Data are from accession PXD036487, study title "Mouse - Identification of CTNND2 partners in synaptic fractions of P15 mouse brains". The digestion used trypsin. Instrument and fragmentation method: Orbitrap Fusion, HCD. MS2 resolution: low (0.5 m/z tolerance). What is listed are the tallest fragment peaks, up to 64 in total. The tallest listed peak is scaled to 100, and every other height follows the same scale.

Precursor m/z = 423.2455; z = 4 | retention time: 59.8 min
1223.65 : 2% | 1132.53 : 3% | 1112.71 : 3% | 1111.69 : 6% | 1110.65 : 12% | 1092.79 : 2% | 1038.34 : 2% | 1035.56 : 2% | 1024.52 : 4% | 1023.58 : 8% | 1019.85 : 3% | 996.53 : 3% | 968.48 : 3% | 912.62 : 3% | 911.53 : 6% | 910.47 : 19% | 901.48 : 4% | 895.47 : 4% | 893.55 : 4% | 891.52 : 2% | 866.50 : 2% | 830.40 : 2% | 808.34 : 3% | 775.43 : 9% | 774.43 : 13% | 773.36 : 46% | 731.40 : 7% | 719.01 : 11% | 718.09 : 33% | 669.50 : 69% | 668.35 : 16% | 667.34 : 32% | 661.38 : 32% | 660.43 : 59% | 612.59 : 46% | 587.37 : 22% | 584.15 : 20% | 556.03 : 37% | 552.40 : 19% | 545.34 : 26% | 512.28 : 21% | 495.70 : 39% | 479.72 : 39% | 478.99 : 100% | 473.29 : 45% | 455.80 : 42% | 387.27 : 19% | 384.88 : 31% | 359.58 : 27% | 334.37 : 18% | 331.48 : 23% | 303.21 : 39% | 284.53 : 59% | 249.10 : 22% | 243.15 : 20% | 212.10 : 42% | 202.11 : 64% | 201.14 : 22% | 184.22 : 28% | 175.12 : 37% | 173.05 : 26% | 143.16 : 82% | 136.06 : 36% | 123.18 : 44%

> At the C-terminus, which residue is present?
R, that is, arginine.

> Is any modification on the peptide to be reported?
None to report.

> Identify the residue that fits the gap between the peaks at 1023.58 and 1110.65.
A gap of 87.07 fits serine (S), residue mass 87.03.

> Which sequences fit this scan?
AALPNLSLHLDLEKR (99%)

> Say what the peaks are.
143.16 → b2
175.12 → y1
303.21 → y2
334.37 → b7^2
387.27 → y6^2
455.80 → y7^2
478.99 → y12^3
512.28 → y8^2
545.34 → y4
552.40 → a6
556.03 → y9^2
612.59 → y10^2
660.43 → y5
661.38 → y5 13C
667.34 → b7
668.35 → b7 13C
669.50 → y11^2
718.09 → y12^2
773.36 → y6
893.55 → y7-NH3
910.47 → y7
911.53 → y7 13C
1023.58 → y8
1024.52 → y8 13C
1110.65 → y9
1111.69 → y9 13C
1223.65 → y10

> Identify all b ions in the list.
b2 and b7.

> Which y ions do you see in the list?
y1, y2, y4, y5, y6, y7, y8, y9, y10, y11 and y12.